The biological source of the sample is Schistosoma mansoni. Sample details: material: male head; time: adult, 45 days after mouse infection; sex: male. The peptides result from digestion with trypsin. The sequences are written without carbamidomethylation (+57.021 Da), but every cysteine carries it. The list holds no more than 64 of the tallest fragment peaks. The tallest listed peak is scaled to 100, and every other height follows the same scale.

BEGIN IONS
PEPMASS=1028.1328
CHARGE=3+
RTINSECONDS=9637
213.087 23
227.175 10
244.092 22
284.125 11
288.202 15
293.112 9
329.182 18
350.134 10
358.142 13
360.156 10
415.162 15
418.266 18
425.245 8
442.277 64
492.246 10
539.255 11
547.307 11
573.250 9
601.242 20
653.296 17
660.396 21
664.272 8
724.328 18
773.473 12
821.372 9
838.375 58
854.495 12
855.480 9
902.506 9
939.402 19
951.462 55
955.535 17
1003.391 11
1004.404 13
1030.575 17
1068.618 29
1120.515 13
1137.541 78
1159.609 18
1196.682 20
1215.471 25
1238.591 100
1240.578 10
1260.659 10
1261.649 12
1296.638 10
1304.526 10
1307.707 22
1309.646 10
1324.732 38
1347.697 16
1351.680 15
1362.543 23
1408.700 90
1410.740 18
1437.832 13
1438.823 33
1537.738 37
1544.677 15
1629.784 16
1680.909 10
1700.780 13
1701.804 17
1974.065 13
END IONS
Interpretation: M(+15.99)M(+15.99)SGIHQDAPDFIEMSTEQEILETGIK
Match confidence: 0.90
Formula: C130H208N32O48S3
Calculated monoisotopic mass: 3081.3981 Da
Precursor mass error: -7.0 ppm
Bonds covered: 12 of 26
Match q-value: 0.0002
Organism: Schistosoma mansoni
Observed mass: 3081.377 Da
Stretches of unproven order: M1-A9, P10-D11, I13-M15, T24-K27
What each peak is: 418.266 (y4), 547.307 (y5), 660.396 (y6), 773.473 (y7), 902.506 (y8), 1030.575 (y9), 1159.609 (y10), 1260.659 (y11), 1347.697 (y12), 1003.391 (b9), 1215.471 (b11), 1362.543 (b12), 939.402 (b9-CH4SO)